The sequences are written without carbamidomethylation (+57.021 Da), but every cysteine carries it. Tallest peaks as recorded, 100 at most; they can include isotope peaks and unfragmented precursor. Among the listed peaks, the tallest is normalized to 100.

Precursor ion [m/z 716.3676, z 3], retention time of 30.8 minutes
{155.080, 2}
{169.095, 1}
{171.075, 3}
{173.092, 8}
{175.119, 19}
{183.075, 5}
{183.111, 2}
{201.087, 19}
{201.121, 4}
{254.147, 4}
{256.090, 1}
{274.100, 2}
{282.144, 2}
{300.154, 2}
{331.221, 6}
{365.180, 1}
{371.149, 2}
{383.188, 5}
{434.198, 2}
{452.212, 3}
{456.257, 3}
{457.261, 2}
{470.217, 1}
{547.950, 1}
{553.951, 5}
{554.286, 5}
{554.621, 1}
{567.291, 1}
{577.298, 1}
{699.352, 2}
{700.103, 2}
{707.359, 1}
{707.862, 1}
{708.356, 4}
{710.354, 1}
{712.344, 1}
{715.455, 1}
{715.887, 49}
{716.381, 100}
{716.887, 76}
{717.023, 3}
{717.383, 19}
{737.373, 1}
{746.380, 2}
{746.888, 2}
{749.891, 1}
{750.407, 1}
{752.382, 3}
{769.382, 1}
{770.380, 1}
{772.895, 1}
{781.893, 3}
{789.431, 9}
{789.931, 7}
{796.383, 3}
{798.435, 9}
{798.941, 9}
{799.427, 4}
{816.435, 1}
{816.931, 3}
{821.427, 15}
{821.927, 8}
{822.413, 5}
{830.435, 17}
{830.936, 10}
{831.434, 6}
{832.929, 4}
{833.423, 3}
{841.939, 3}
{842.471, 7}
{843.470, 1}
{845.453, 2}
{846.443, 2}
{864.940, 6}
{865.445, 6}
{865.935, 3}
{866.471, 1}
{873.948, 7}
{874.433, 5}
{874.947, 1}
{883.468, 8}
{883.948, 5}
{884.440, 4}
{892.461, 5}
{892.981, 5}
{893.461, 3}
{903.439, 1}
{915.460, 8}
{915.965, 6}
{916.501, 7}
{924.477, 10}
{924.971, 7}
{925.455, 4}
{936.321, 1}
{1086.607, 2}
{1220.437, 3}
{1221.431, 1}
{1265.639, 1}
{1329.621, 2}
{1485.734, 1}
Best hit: EAVTSPAGTTVAALREM(ox)DRR
Estimated confidence: strong, 90%
Chemical formula: C87H151N29O32S
Precursor error: +0.4 ppm
Bonds covered: 9 of 19
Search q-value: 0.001
From protein: Pyrroline-5-carboxylate reductase (proC, Q0RS26)
Location: 218-237
Organism: Frankia alni
Measured neutral mass: 2146.081 Da
Order not shown by the fragments: E1-A2, G8-V11, A12-D18
Fragment annotation: 169.10 -> int PA, 173.09 -> a2+, 175.12 -> y1+, 183.08 -> b2-H2O+, 183.11 -> int VT-H2O, 201.09 -> b2+, 201.12 -> int VT, 282.14 -> b3-H2O+, 300.15 -> b3+, 331.22 -> y2+, 383.19 -> b4-H2O+, 470.22 -> b5-H2O+, 567.29 -> y9++, 710.35 -> prec-H2O+++, 737.37 -> y13-H2O++, 746.38 -> y13++, 746.89 -> y13++ M+1, 769.38 -> b16-NH3++, 772.90 -> y14-H2O++, 781.89 -> y14++, 796.38 -> b9-H2O+, 798.44 -> y15-CH4SO++, 798.94 -> y15-CH4SO++ M+1, 821.43 -> y15-H2O++, 821.93 -> y15-H2O++ M+1, 830.44 -> y15++, 830.94 -> y15++ M+1, 831.43 -> y15++ M+2, 864.94 -> y16-H2O++, 865.45 -> y16-H2O++ M+1, 873.95 -> y16++, 915.46 -> y17-H2O++, 915.97 -> y17-H2O++ M+1, 924.48 -> y17++, 924.97 -> y17++ M+1

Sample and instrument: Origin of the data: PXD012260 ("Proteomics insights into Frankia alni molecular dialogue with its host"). Taxonomy: Frankia alni ACN14a. Recorded for this sample: strain: ACN14a. Digest: trypsin. Source instrument: Q Exactive.